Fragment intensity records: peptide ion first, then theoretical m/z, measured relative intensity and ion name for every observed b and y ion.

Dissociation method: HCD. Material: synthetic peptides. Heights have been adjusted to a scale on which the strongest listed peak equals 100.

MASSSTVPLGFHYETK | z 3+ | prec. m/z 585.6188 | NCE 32
147.113(5) "y1", 203.085(29) "b2", 248.160(11) "y2"
290.117(11) "b3", 339.166(3) "y5++", 377.149(1) "b4"
377.203(1) "y3", 412.701(1) "y6++", 441.211(2) "y7++"
497.753(3) "y8++", 540.266(7) "y4", 546.280(60) "y9++"
595.814(8) "y10++", 664.297(1) "b7", 677.325(10) "y5"
689.854(2) "y12++", 733.370(1) "y13++", 776.886(2) "y14++"
812.404(2) "y15++", 824.394(3) "y6", 881.415(22) "y7"
994.499(8) "y8", 1091.552(100) "y9", 1190.620(6) "y10"
1291.668(2) "y11", 1378.700(1) "y12"

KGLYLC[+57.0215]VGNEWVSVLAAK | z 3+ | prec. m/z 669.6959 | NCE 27
147.113(5) "y1", 218.150(7) "y2", 289.187(11) "y3"
299.208(2) "b3", 344.224(1) "y7++", 368.197(2) "b6++"
402.271(13) "y4", 437.263(7) "y8++", 462.271(7) "b4"
501.340(12) "y5", 503.263(2) "b9++", 567.784(30) "b10++"
575.355(19) "b5", 588.372(95) "y6", 660.824(18) "b11++"
687.440(100) "y7", 710.358(3) "b12++", 716.866(2) "y13++"
735.386(24) "b6", 753.874(2) "b13++", 834.454(26) "b7"
873.519(53) "y8", 891.476(19) "b8", 1002.562(12) "y9"
1005.519(19) "b9", 1116.605(6) "y10", 1134.561(59) "b10"
1173.626(10) "y11", 1320.641(12) "b11"

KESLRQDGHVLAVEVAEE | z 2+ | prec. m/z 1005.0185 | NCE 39
148.060(9) "y1", 258.145(3) "b2", 348.140(3) "y3"
458.261(2) "b4", 526.268(100) "b9++", 575.802(79) "b10++"
576.798(2) "y11++", 614.362(5) "b5", 632.344(57) "b11++"
667.862(56) "b12++", 717.397(11) "b13++", 742.421(3) "b6"
781.918(11) "b14++", 857.448(23) "b7", 914.469(10) "b8"
1051.528(13) "b9", 1150.596(7) "b10", 1334.718(3) "b12"

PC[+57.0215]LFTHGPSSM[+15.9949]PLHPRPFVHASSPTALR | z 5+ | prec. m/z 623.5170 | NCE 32
175.119(46) "y1", 258.091(57) "b2", 279.174(25) "y5++"
322.690(6) "y6++", 359.240(6) "y3", 371.175(26) "b3"
378.679(31) "b6++", 407.189(36) "b7++", 460.288(12) "y4"
470.254(26) "y9++", 518.243(13) "b4", 557.341(78) "y5"
619.291(17) "b5", 628.352(24) "y17+++", 641.849(7) "y12++"
644.373(41) "y6", 692.670(13) "b18+++", 706.374(13) "y19+++"
725.692(24) "b19+++", 731.405(100) "y7", 735.385(19) "y20+++"
767.736(21) "y21+++", 768.426(74) "y14++", 786.743(28) "y22+++"
802.442(65) "y8", 832.429(16) "y23+++", 836.955(27) "y15++"
885.430(8) "b24+++", 942.024(33) "y17++"

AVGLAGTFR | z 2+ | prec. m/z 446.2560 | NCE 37
171.113(50) "b2", 175.119(21) "y1", 228.134(34) "b3"
322.187(5) "y2", 332.692(1) "y6++", 341.218(1) "b4"
361.203(1) "y7++", 412.255(1) "b5", 423.235(3) "y3"
480.257(32) "y4", 551.294(67) "y5", 664.378(9) "y6"
721.399(100) "y7", 820.468(2) "y8"

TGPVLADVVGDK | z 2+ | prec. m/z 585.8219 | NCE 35
147.113(16) "y1", 159.076(11) "b2", 256.129(21) "b3"
262.140(6) "y2", 319.161(31) "y3", 355.198(13) "b4"
418.230(23) "y4", 458.261(1) "y9++", 468.282(5) "b5"
506.787(47) "y10++", 517.298(17) "y5", 535.298(1) "y11++"
632.325(25) "y6", 703.362(71) "y7", 816.446(100) "y8"
915.515(25) "y9", 1012.567(7) "y10", 1069.589(2) "y11"

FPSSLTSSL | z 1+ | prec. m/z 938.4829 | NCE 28
219.134(10) "y2", 245.128(31) "b2", 306.166(6) "y3"
332.160(23) "b3", 407.214(14) "y4", 419.193(44) "b4"
520.298(11) "y5", 532.277(88) "b5", 607.330(16) "y6"
633.324(79) "b6", 694.362(7) "y7", 720.356(43) "b7"
791.415(100) "y8", 807.388(41) "b8"

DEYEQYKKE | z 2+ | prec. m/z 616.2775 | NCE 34
148.060(17) "y1", 245.077(100) "b2", 276.155(50) "y2"
284.160(1) "y4++", 348.190(1) "y5++", 404.250(21) "y3"
408.140(18) "b3", 412.711(3) "y6++", 478.703(1) "b7++"
494.243(39) "y7++", 537.183(7) "b4", 542.751(2) "b8++"
558.764(8) "y8++", 567.314(13) "y4", 665.241(3) "b5"
695.372(11) "y5", 824.415(16) "y6", 828.305(2) "b6"
956.400(1) "b7", 987.478(15) "y7", 1084.495(1) "b8"

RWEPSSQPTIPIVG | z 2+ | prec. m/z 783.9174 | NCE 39
175.108(30) "y2", 288.192(8) "y3", 343.188(9) "b2"
385.245(46) "y4", 472.230(66) "b3", 569.283(8) "b4"
656.315(24) "b5", 743.347(22) "b6", 871.406(100) "b7"
1069.506(56) "b9", 1182.590(32) "b10"